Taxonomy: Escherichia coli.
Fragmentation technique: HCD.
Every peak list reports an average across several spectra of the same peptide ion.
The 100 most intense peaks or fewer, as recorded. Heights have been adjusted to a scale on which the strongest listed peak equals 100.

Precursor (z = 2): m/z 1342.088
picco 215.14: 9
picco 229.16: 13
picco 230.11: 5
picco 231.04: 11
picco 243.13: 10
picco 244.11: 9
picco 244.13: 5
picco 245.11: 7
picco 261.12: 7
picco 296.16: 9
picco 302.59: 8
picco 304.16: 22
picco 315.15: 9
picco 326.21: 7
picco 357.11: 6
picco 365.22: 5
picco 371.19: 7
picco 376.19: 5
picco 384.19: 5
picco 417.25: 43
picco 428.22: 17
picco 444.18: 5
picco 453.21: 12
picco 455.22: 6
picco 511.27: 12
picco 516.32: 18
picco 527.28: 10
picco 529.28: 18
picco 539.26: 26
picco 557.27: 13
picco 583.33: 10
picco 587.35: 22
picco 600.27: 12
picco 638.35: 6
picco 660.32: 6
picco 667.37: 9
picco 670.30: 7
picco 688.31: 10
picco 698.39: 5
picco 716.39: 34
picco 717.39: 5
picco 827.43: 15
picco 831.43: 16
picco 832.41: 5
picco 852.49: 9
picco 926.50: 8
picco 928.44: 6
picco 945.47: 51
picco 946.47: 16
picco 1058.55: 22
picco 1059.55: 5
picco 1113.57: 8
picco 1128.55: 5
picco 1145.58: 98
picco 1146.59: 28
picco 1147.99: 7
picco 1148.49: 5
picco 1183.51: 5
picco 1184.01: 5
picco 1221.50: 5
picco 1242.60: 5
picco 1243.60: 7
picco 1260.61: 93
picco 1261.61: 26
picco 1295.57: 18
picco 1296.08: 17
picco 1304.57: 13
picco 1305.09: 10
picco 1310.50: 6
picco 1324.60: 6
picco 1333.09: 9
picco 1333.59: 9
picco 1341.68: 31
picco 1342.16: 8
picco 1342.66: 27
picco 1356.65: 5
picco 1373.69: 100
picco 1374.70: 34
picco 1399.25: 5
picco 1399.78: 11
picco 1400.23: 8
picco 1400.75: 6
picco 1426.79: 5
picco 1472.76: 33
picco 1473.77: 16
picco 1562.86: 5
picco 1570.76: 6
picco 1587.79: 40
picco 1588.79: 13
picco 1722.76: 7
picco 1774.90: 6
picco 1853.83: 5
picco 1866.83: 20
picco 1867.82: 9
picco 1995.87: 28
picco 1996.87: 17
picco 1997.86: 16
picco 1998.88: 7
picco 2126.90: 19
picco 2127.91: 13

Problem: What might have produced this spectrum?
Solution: ELAGWMC[Glutathione]DVLDSINDEAVIER
Est. probability: 99%

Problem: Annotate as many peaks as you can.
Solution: {"304.16": "y2", "417.25": "y3", "516.32": "y4", "587.35": "y5", "716.39": "y6", "831.43": "y7", "945.47": "y8", "1058.55": "y9", "1145.58": "y10", "1260.61": "y11", "1373.69": "y12", "1472.76": "y13", "1587.79": "y14", "1995.87": "y15", "2126.90": "y16", "243.13": "b2", "371.19": "b4", "557.27": "b5", "688.31": "b6", "698.39": "y6-H2O", "928.44": "y8-NH3", "1128.55": "y10-NH3", "1242.60": "y11-H2O", "1570.76": "y14-NH3", "1147.99": "y17-H2O 2+", "296.16": "b3-H2O", "539.26": "b5-H2O", "670.30": "b6-H2O", "215.14": "a2", "529.28": "a5", "660.32": "a6", "1333.09": "parent-H2O 2+", "244.11": "int GW", "315.15": "int AGW", "717.39": "y6 iso1", "946.47": "y8 iso1", "1059.55": "y9 iso1", "1146.59": "y10 iso1", "1148.49": "y17-H2O 2+ iso1", "1243.60": "y11-H2O iso1", "1261.61": "y11 iso1", "1333.59": "parent-H2O 2+ iso1", "1374.70": "y12 iso1", "1473.77": "y13 iso1", "1588.79": "y14 iso1", "1996.87": "y15 iso1", "1997.86": "y15 iso2", "1998.88": "y15 iso3", "2127.91": "y16 iso1"}

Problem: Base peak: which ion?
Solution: The signal at m/z 1373.69 is annotated y12: the last 12 residues (LDSINDEAVIER), charge 1+.

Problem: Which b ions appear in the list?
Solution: b2, b4, b5 and b6.

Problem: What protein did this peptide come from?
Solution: Serine hydroxymethyltransferase (glyA, P0A825), residues 381 to 401.